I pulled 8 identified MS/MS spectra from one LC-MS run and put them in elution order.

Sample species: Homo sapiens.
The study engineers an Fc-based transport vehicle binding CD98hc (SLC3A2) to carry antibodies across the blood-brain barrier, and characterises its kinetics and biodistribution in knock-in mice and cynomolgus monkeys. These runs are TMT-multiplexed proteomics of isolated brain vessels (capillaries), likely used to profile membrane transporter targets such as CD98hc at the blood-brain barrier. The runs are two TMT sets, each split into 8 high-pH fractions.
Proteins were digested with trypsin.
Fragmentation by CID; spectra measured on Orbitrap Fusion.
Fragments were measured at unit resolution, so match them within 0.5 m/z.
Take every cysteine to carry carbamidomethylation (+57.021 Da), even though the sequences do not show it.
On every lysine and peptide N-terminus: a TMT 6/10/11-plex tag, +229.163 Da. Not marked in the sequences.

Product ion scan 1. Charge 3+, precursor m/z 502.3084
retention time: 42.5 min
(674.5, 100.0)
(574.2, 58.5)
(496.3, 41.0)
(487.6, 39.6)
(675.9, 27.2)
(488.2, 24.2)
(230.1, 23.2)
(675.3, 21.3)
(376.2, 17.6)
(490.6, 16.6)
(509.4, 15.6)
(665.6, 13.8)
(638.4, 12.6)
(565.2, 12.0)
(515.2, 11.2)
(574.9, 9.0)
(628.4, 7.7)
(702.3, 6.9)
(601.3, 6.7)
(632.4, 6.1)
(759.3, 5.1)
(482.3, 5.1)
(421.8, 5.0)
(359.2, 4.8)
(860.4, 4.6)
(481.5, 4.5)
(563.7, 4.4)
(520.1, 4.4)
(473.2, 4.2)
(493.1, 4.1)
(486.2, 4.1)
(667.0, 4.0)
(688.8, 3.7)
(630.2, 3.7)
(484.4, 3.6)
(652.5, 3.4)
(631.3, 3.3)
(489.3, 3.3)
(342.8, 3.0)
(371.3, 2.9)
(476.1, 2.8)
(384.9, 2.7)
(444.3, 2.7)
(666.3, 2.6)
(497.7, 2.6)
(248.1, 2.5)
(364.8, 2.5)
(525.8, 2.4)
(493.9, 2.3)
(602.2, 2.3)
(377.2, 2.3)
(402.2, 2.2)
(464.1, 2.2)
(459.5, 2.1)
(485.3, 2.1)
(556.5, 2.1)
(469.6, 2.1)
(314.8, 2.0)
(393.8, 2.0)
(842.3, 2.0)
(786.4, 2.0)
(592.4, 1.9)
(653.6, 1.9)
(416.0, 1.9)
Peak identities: 376.2 y(1) +K, 402.2 y(5)^2, 509.4 y(7)^2 +IT, 574.2 y(8)^2 +E, 488.2 b(2) +EE, 601.3 b(3) +I, 702.3 b(4) +T, 759.3 b(5) +G, 860.4 b(6) +T, 487.6 b(7)^2 +L, 515.2 y(2)-NH3, 628.4 y(3)-NH3, 496.3 precursor-H2O^3, 377.2 y(1) iso1, 489.3 b(2) iso1, 602.2 b(3) iso1
First choice: EEITGTLRK (0.99)
Precursor error: +0.5 ppm | Source protein: Talin-1 (TLN1, Q9Y490) | Protein positions: 139-147

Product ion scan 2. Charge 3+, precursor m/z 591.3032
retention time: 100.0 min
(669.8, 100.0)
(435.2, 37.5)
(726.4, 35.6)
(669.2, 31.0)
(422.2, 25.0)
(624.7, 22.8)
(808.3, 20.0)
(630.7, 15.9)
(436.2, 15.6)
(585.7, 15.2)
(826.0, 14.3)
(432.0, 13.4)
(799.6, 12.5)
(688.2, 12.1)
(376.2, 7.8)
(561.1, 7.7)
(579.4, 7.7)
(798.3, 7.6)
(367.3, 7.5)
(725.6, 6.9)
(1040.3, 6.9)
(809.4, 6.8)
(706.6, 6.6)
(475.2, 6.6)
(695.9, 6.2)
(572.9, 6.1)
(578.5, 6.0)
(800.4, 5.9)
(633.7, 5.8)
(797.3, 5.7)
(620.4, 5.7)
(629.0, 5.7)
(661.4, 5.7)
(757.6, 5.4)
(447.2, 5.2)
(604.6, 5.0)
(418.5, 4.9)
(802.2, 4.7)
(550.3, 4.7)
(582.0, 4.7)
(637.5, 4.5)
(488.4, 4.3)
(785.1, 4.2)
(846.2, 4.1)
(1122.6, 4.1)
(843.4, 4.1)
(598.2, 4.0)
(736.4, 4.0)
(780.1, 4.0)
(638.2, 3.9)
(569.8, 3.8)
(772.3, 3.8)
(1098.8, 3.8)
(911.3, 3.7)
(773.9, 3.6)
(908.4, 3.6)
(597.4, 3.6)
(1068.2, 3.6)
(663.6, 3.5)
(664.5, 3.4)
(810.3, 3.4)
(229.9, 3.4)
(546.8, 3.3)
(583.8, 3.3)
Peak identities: 435.2 y(3) +LFR, 550.3 y(4) +D, 637.5 y(5) +S, 797.3 y(6) +C, 736.4 y(11)^2, 432.0 b(5)^2, 488.4 b(6)^2 +L, 669.2 b(9)^2 +CSD, 799.6 b(11)^2 +LF, 585.7 precursor-H2O^3
First choice: ARFEELCSDLFR (0.98)
Precursor error: -2.7 ppm

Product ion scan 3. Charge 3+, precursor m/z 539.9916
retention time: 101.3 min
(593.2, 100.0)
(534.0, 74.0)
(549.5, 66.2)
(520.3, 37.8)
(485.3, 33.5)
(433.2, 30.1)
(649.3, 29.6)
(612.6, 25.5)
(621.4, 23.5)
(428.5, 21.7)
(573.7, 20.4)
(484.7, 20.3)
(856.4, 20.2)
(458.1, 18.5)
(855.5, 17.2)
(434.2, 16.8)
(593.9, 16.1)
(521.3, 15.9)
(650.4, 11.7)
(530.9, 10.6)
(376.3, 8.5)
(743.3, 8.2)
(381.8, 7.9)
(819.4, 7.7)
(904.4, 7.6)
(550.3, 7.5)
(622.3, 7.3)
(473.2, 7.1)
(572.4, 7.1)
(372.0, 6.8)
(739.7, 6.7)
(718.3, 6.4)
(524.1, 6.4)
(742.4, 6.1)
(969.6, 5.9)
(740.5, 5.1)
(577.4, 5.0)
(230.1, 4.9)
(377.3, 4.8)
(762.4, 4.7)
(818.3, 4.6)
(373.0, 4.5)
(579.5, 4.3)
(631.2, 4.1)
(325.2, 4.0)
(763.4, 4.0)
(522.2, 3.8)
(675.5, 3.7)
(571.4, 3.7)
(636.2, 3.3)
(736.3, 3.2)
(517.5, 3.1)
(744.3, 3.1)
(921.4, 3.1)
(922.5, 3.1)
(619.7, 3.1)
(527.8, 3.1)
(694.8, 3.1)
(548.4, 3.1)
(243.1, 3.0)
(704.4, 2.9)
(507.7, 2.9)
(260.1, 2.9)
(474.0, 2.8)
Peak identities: 376.3 y(1) +K, 433.2 y(2) +G, 520.3 y(3) +S, 649.3 y(4) +E, 762.4 y(5) +I, 381.8 y(5)^2, 743.3 b(4), 856.4 b(5) +L, 428.5 b(5)^2, 969.6 b(6) +I, 485.3 b(6)^2, 549.5 b(7)^2 +E, 593.2 b(8)^2 +S, 534.0 precursor-H2O^3, 521.3 y(3) iso1, 650.4 y(4) iso1, 744.3 b(4) iso1
First choice: RIDELIESGK (0.90); EVVNAIIESGK selected as M+1 (0.10)
The fragments do not clearly separate these candidates.
Precursor error: +1.6 ppm | Source protein: N-lysine methyltransferase KMT5A (KMT5A, Q9NQR1) | Protein positions: 246-255

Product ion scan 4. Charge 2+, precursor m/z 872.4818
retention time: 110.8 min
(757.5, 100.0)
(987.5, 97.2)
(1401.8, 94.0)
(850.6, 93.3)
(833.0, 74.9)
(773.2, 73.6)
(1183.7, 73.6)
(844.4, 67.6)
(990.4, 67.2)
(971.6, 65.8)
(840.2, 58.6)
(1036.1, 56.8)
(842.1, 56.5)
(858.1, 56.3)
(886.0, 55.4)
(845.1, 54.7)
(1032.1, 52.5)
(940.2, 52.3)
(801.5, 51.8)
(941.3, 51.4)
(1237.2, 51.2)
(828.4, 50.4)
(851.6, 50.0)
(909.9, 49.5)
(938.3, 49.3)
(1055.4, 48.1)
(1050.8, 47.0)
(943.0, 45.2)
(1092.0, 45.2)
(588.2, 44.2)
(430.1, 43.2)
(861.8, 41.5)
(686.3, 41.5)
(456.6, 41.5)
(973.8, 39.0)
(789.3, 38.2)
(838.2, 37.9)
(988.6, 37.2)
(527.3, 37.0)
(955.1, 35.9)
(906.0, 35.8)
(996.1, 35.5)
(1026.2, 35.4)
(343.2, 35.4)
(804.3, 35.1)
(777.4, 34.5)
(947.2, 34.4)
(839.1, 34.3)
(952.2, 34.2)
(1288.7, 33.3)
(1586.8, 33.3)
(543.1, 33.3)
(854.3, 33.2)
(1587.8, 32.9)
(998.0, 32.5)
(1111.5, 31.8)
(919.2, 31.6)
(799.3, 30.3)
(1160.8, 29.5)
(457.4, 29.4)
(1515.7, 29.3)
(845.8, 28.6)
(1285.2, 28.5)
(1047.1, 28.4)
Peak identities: 757.5 y(4), 971.6 y(6) +VD, 1183.7 y(8) +PD, 1401.8 y(10) +SM, 343.2 b(1) +I, 430.1 b(2) +S, 987.5 b(7), 988.6 b(7) iso1
First choice: ISMPDVDLHMK (0.99)
Precursor error: +1.5 ppm | Source protein: Neuroblast differentiation-associated protein AHNAK (AHNAK, Q09666) | Protein positions: 946-956

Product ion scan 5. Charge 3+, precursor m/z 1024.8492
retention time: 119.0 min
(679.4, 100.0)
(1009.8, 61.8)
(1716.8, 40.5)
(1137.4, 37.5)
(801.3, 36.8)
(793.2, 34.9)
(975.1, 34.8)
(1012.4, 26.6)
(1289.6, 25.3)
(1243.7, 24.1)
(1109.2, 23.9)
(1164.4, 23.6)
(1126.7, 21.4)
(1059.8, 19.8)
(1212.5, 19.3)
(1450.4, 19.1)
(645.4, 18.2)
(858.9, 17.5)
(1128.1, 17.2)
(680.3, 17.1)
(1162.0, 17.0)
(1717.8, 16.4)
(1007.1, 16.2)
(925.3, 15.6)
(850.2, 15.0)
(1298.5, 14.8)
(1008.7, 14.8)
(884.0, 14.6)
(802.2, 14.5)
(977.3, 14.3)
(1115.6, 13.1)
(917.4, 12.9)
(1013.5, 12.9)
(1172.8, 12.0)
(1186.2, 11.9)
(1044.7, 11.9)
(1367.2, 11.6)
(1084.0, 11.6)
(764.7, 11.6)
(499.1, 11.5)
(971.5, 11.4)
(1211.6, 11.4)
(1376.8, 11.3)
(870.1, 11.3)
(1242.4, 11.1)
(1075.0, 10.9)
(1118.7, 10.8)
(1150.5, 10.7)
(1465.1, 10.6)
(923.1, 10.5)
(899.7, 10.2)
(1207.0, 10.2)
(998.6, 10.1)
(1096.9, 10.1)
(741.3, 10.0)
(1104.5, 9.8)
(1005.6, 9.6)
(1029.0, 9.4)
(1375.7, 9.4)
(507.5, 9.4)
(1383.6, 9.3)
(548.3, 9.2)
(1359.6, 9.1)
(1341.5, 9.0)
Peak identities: 925.3 y(8), 1012.4 y(9) +S, 1375.7 y(12) +SYL, 858.9 y(16)^2, 801.3 b(4), 507.5 b(6)^2 +PD, 1242.4 b(8) +QT, 679.4 b(9)^2 +D, 793.2 b(12)^2 +GLG, 499.1 y(4)-H2O, 884.0 b(14)-H2O^2, 802.2 b(4) iso1
First choice: NWRDPDQTDGLGLSYLSSHIANVER (0.90)
Precursor error: -0.2 ppm | Source protein: Gelsolin (GSN, P06396) | Protein positions: 395-419

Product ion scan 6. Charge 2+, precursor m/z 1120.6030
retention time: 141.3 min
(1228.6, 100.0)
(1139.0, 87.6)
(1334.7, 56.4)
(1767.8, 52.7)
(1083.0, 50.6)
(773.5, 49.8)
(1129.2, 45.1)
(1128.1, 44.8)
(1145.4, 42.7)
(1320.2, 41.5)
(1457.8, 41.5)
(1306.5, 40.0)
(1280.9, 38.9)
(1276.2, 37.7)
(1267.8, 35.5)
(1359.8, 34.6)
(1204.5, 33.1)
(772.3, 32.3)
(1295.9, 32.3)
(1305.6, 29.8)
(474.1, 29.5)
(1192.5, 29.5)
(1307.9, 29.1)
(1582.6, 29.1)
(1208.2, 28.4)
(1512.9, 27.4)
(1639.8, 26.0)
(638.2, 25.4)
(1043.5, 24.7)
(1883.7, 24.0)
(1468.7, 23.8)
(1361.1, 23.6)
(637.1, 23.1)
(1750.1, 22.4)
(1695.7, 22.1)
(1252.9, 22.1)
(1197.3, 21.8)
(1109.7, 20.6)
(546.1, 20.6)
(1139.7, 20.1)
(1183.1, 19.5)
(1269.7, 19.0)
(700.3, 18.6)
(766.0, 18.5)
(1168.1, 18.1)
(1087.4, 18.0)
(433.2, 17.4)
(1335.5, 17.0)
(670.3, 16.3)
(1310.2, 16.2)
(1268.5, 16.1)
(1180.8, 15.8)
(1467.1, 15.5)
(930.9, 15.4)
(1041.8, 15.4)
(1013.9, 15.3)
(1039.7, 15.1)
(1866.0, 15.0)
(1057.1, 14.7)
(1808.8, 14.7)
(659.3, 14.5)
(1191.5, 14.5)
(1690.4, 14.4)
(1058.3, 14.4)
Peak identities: 433.2 y(2) +GK, 546.1 y(3) +L, 773.5 y(5) +NI, 1204.5 y(9), 1305.6 y(10) +T, 1468.7 y(11) +Y, 474.1 b(2) +ED, 772.3 b(5) +QGI, 659.3 b(4) or y(4)
First choice: EDQGIYTCVATNILGK (0.90)
Precursor error: -0.4 ppm | Source protein: Neurofascin (NFASC, O94856) | Protein positions: 494-509

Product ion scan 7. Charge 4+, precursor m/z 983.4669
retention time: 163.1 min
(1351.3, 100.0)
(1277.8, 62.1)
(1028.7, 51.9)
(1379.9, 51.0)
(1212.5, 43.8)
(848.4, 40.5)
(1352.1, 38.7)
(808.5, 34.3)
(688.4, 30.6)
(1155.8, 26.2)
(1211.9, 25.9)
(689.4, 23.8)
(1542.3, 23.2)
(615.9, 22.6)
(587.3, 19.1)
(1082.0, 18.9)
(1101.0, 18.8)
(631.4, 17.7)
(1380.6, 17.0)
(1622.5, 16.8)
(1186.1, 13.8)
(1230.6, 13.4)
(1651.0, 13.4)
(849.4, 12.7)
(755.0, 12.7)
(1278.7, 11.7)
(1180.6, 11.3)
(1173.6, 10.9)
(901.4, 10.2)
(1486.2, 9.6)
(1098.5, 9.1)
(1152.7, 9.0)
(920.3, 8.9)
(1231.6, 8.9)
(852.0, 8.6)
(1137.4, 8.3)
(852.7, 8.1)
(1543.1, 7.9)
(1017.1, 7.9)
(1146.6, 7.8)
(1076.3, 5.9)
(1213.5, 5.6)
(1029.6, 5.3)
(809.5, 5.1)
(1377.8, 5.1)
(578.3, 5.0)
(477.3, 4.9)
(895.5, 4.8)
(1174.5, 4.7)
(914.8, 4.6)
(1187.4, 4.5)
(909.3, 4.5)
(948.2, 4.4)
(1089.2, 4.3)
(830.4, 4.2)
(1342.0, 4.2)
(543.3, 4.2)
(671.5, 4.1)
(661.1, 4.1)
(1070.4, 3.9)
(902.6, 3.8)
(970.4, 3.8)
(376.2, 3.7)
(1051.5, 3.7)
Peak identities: 376.2 y(1) +K, 477.3 y(2) +T, 631.4 y(4) +PG, 688.4 y(5) +G, 848.4 y(6) +C, 1173.6 y(9) +PDI, 1230.6 y(10) +G, 615.9 y(10)^2, 1377.8 y(11) +F, 755.0 y(12)^2 +M, 901.4 b(6), 1017.1 b(16)^2, 1098.5 b(17)^2 +Y, 1155.8 b(18)^2 +N, 1211.9 b(19)^2 +I, 1277.8 b(20)^2 +M, 1351.3 b(21)^2 +F, 1379.9 b(22)^2 +G, 1542.3 b(25)^2 +PDI, 1622.5 b(26)^2 +C, 1651.0 b(27)^2 +G, 671.5 y(5)-NH3, 830.4 y(6)-H2O, 1146.6 b(18)-H2O^2, 1342.0 b(21)-H2O^2, 587.3 b(3) or y(9)^2, 849.4 y(6) iso1, 1174.5 y(9) iso1, 1231.6 y(10) iso1
First choice: LFPNSLDQTDM(ox)HGDSEYNIMFGPDICGPGTK (0.98)
Precursor error: +1.8 ppm | Source protein: Calreticulin (CALR, P27797) | Protein positions: 112-142

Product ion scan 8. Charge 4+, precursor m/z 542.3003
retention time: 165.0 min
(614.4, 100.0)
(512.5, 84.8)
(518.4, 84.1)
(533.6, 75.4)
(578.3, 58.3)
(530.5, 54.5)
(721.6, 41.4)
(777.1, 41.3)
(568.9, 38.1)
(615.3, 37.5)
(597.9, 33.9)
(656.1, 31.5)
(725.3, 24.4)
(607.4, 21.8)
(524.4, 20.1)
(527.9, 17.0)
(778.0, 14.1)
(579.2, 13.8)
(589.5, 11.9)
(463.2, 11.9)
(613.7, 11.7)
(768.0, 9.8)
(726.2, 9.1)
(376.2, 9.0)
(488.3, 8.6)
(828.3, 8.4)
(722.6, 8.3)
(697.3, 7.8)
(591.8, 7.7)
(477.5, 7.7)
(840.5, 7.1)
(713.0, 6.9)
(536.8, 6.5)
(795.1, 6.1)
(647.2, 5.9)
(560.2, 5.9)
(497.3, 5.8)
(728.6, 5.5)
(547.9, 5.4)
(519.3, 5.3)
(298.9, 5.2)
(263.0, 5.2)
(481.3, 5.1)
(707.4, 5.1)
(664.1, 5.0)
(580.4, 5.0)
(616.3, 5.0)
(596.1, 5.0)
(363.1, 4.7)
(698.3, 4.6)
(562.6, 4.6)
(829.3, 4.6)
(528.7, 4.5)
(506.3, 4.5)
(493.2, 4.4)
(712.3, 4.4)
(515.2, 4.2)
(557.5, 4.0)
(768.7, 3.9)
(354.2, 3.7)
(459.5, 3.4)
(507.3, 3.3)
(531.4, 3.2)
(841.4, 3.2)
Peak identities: 376.2 y(1) +K, 463.2 y(2) +S, 578.3 y(3) +D, 725.3 y(4) +F, 607.4 y(8)^2, 777.1 y(11)^2 +PEL, 515.2 b(3) +ALT, 614.4 b(4) +V, 840.5 b(6) +PE, 527.9 b(8)^2 +LT, 591.8 b(9)^2 +Q, 656.1 b(10)^2 +Q, 721.6 b(11)^2 +M, 768.0 y(11)-H2O^2, 497.3 b(3)-H2O, 579.2 y(3) iso1, 615.3 b(4) iso1, 726.2 y(4) iso1, 841.4 b(6) iso1
First choice: ALTVPELTQQMFDSK (0.99)
Precursor error: -4.0 ppm